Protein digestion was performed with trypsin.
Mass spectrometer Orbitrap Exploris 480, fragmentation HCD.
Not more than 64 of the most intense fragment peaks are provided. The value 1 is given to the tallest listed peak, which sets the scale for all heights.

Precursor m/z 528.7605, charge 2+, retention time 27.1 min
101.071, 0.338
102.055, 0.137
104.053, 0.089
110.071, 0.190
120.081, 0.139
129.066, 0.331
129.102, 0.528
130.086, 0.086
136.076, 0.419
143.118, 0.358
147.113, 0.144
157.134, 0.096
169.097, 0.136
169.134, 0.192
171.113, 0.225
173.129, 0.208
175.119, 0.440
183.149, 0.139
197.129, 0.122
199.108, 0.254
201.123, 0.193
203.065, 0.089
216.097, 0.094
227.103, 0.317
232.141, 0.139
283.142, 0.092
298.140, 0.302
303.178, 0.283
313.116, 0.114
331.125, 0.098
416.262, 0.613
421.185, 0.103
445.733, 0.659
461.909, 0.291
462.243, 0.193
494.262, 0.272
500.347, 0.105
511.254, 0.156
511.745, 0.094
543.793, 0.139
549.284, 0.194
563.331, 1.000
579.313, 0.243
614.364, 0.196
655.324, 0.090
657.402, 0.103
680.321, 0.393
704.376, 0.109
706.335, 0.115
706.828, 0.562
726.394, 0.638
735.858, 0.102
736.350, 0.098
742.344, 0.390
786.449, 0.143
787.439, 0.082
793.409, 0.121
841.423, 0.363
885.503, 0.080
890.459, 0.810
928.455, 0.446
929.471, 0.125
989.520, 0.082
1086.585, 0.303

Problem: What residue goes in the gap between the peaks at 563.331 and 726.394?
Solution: The spacing of 163.063 matches tyrosine (Y), whose residue mass is 163.063.

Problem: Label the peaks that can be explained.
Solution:
y5	563.331
y6	726.394
y4	416.262
y8	928.455
y1	175.119
immonium Y	136.076
y7	841.423
a2	101.071
b2	129.066
y3	303.178
immonium F	120.081
y2	232.141
b4-H2O	313.116
b4	331.125
b3	216.097

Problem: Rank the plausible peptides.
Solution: GASDYFLAGR
Confidence: 0.99

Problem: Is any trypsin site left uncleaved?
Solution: The peptide contains none.

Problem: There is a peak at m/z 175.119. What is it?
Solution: m/z 175.119 = y1; the last residue (R), charge 1+.

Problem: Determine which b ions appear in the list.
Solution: b2, b3 and b4.